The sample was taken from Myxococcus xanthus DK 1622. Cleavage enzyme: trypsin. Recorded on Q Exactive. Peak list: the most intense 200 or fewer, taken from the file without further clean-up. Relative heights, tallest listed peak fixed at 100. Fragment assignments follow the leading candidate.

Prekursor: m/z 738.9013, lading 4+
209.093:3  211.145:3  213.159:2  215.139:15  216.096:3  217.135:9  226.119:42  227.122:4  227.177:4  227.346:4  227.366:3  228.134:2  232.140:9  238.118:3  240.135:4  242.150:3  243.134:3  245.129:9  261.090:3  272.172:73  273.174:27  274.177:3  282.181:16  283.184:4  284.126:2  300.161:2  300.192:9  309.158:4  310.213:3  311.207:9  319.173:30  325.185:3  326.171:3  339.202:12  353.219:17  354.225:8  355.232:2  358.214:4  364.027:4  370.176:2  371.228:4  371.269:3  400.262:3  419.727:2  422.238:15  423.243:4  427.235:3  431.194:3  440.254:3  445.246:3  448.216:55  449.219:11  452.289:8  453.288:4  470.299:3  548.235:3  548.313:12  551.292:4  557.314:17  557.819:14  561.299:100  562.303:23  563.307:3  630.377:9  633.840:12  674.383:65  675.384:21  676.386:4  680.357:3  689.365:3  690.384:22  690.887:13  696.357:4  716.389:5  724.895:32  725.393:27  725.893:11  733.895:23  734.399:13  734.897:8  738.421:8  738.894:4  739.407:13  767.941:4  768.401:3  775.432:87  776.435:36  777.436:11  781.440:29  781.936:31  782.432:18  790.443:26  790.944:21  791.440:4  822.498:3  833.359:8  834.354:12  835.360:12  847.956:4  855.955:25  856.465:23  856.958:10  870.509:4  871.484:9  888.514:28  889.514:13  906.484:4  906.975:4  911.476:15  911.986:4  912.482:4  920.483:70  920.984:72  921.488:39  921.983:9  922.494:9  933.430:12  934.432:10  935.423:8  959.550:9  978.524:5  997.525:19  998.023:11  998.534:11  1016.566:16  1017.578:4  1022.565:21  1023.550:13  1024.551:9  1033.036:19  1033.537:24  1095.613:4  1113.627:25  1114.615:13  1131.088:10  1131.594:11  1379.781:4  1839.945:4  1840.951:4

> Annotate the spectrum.
232.140 (y2 +GR); 319.173 (y3 +S); 448.216 (y4 +E); 561.299 (y5 +I); 674.383 (y6 +L); 775.432 (y7 +T); 888.514 (y8 +L); 959.550 (y9 +A); 1016.566 (y10 +G); 1113.627 (y11 +P); 557.314 (y11 2+); 630.377 (b6); 1022.565 (b10); 633.840 (b12 2+ +PF); 690.384 (b13 2+ +L); 733.895 (b14 2+ +S); 790.443 (b15 2+ +L); 855.955 (b16 2+ +M); 1839.945 (b17 +E); 920.483 (b17 2+); 997.525 (b19 2+ +PG); 1033.036 (b20 2+ +A); 431.194 (y4-NH3); 216.096 (y4-NH3 2+); 870.509 (y8-H2O); 871.484 (y8-NH3); 1095.613 (y11-H2O); 548.313 (y11-H2O 2+); 724.895 (b14-H2O 2+); 781.440 (b15-H2O 2+); 781.936 (b15-NH3 2+); 911.476 (b17-H2O 2+); 1131.088 (b22-H2O 2+); 215.139 (int LT); 217.135 (int PF-CO); 226.119 (int PGA); 227.177 (int LI); 242.150 (int GAL); 243.134 (int IE); 245.129 (int PF); 261.090 (int ME); 284.126 (int EPG); 339.202 (int PGAL); 358.214 (int PFL); 440.254 (int PGALT); 445.246 (int PFLS); 689.365 (int PFLSLM); 227.122 (int PGA isotope); 449.219 (y4 isotope); 557.819 (y11 2+ isotope); 562.303 (y5 isotope); 563.307 (y5 2nd isotope); 675.384 (y6 isotope); 676.386 (y6 2nd isotope); 690.887 (b13 2+ isotope); 725.393 (b14-H2O 2+ isotope); 725.893 (b14-H2O 2+ 2nd isotope); 734.399 (b14 2+ isotope); 734.897 (b14 2+ 2nd isotope); 776.435 (y7 isotope); 777.436 (y7 2nd isotope); 782.432 (b15-NH3 2+ isotope); 790.944 (b15 2+ isotope); 791.440 (b15 2+ 2nd isotope); 856.465 (b16 2+ isotope); 889.514 (y8 isotope); 920.984 (b17 2+ isotope); 921.488 (b17 2+ 2nd isotope); 921.983 (b17 2+ 3rd isotope); 998.023 (b19 2+ isotope); 998.534 (b19 2+ 2nd isotope); 1017.578 (y10 isotope); 1033.537 (b20 2+ isotope); 1131.594 (b22-H2O 2+ isotope); 1840.951 (b17 isotope)

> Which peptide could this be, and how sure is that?
GLFGVRPGHTPFLSLMEPGALTLIESGR
Assignment confidence: confident, 99%

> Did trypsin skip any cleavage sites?
Count: 0.